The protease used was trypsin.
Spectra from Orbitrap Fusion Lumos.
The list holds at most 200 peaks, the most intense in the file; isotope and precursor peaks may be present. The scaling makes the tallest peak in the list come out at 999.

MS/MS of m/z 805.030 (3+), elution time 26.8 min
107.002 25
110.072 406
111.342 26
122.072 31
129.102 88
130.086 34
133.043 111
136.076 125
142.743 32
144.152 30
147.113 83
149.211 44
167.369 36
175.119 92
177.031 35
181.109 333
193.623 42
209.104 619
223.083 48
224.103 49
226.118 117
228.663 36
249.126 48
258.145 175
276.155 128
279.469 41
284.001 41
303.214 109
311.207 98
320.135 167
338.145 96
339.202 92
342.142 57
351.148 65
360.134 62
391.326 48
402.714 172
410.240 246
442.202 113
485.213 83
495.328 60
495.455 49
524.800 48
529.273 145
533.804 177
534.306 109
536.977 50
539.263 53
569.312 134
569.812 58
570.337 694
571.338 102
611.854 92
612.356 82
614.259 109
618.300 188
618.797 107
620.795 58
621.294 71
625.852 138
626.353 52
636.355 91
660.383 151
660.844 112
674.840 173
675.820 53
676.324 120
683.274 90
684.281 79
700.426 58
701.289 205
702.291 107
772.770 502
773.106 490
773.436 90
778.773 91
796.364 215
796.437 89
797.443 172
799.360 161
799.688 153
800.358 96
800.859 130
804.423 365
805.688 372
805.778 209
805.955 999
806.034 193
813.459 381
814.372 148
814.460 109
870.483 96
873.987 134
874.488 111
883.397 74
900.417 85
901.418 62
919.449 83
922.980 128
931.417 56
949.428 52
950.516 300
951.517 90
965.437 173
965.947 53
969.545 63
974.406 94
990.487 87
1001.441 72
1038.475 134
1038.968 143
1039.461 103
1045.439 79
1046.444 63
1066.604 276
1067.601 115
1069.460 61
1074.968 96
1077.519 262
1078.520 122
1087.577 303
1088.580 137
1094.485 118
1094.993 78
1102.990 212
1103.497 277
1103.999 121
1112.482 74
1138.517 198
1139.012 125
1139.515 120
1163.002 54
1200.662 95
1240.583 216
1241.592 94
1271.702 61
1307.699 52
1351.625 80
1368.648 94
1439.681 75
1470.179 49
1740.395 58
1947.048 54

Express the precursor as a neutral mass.
Subtract 1.00728 from the m/z and multiply the result by 3: 2412.068 Da.

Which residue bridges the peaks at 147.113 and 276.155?
It works out to 129.042, which fits glutamate (E) (residue mass 129.043).

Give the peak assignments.
209.104 → b(2)
110.072 → imm(H)
181.109 → a(2)
1103.497 → y(18)²⁺ isotope
1077.519 → y(9)
1240.583 → y(10)
796.364 → b(7)-H2O
1102.990 → y(18)²⁺
701.289 → b(6)
1138.517 → y(19)²⁺
258.145 → y(2)-H2O
402.714 → y(6)²⁺
320.135 → b(3)-H2O
799.360 → p-NH3³⁺
799.688 → p-NH3³⁺ isotope
814.372 → b(7)
529.273 → int DKRE
1038.968 → y(17)²⁺ isotope
1038.475 → y(17)²⁺
276.155 → y(2)
1139.012 → y(19)²⁺ isotope
136.076 → imm(Y)
1078.520 → y(9) isotope
1103.999 → y(18)²⁺ 2nd isotope
1139.515 → y(19)²⁺ 2nd isotope
676.324 → y(5)
1094.485 → y(18)-NH3²⁺
133.043 → imm(C(cam))
614.259 → b(5)
702.291 → b(6) isotope
1039.461 → y(17)²⁺ 2nd isotope
338.145 → b(3)
1241.592 → y(10) isotope
974.406 → b(8)
1368.648 → y(11)
683.274 → b(6)-H2O
129.102 → y(1)-H2O
990.487 → y(8)
900.417 → y(15)²⁺
485.213 → b(4)
919.449 → y(7)
147.113 → y(1)
1351.625 → y(11)-NH3
684.281 → b(6)-H2O isotope
1045.439 → b(9)
1094.993 → y(18)-NH3²⁺ isotope
1439.681 → y(12)
621.294 → y(10)²⁺ isotope
351.148 → b(6)²⁺
1046.444 → b(9) isotope
360.134 → int C(+57.02)AQ
1069.460 → b(18)²⁺
620.795 → y(10)²⁺
342.142 → b(6)-H2O²⁺
675.820 → y(11)-H2O²⁺
539.263 → y(9)²⁺
130.086 → y(1)-NH3

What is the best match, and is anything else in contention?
{"HAEFESLC(+57.02)AQYSADKREDEK": "99%"}

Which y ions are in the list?
y1, y2, y5, y6, y7, y8, y9, y10, y11, y12, y15, y17, y18 and y19.